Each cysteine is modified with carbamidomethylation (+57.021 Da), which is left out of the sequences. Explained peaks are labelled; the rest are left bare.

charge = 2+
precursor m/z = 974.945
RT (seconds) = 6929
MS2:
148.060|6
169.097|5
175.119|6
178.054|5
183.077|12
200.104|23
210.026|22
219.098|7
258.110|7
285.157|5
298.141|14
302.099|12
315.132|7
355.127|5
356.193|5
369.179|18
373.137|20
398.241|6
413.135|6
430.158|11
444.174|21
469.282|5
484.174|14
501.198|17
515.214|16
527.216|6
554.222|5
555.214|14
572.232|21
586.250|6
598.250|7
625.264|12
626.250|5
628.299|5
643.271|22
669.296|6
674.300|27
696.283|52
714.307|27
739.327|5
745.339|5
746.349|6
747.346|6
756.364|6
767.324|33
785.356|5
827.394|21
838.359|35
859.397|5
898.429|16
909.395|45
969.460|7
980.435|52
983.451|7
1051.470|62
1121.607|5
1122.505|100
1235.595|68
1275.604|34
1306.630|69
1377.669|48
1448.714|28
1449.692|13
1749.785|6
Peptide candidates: unidentified
Observed mass: 1947.875 Da

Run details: For digestion, trypsin was used. Spectra from Q Exactive.